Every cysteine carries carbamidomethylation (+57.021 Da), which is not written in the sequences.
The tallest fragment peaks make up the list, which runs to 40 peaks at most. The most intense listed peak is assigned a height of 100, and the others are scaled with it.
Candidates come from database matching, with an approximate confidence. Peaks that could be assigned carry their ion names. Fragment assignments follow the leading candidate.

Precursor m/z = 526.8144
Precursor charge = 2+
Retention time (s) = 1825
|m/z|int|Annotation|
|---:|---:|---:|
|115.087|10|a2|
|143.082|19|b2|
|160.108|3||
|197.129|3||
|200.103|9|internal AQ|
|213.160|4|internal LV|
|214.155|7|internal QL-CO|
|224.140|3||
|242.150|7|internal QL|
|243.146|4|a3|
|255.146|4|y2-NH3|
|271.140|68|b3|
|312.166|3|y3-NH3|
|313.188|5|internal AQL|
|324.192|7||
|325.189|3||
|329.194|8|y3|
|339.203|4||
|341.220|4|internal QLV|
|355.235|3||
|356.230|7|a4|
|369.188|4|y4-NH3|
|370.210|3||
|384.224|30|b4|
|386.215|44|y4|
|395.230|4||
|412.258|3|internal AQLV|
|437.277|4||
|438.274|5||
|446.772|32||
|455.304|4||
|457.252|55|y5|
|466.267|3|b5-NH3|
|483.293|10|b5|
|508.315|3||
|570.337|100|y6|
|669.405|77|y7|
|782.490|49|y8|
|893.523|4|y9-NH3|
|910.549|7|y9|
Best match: AAQLVLAGGPR (prob. 0.99)
PTMs: none; Theoretical neutral mass: 1051.6138 Da; Mass error: +0.4 ppm; Explained intensity: 87%; Neutral mass: 1051.614 Da

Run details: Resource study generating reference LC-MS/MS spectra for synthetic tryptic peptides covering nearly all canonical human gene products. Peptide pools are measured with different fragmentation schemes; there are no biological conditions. Ions fragmented via HCD. No biological sample was used; the peptides were synthesised.